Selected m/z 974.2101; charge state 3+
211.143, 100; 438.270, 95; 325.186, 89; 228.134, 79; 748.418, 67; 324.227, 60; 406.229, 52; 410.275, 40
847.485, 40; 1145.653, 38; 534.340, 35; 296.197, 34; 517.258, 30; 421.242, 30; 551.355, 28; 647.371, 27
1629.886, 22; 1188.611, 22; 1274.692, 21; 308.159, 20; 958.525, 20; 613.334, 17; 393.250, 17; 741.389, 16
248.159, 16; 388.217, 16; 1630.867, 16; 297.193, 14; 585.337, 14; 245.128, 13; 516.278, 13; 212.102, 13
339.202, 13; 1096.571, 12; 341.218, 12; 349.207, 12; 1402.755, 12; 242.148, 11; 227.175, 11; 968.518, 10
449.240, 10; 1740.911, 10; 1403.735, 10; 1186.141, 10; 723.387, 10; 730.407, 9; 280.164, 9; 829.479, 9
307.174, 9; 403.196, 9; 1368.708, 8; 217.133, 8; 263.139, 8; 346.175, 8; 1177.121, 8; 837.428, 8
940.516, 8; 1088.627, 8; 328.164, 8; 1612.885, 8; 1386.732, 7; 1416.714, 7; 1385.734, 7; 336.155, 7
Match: INPIIPFTGPIQGGLQEGLQVTLQGTTK 0.99
Chemical formula: C132H218N34O40
Precursor mass error: +0.5 ppm
Explained intensity: 80%
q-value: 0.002
Termini: one end was not made by the enzyme
What each peak is: 248.159 y2 | 349.207 y3 | 406.229 y4 | 647.371 y6 | 748.418 y7 | 847.485 y8 | 1088.627 y10 | 1145.653 y11 | 1274.692 y12 | 1402.755 y13 | 1629.886 y16 | 228.134 b2 | 325.186 b3 | 438.270 b4 | 551.355 b5 | 388.217 y4-H2O | 516.278 y5-H2O | 517.258 y5-NH3 | 730.407 y7-H2O | 829.479 y8-H2O | 958.525 y9-NH3 | 1385.734 y13-NH3 | 1740.911 y17-NH3 | 1177.121 y23-NH3++ | 307.174 b3-H2O | 308.159 b3-NH3 | 421.242 b4-NH3 | 297.193 a3 | 410.275 a4 | 211.143 int(PI) | 212.102 int(NP) | 217.133 int(PF-CO) | 227.175 int(II) | 242.148 int(IQ) | 245.128 int(PF) | 324.227 int(PII) | 328.164 int(PFT-H2O) | 339.202 int(PIQ) | 341.218 int(LQV) | 346.175 int(PFT) | 403.196 int(PFTG) | 613.334 int(PFTGPI) | 1386.732 y13-NH3 M+1

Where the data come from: Sample details: genotype: wild type. The enzyme used for digestion was trypsin. Dissociation method: HCD.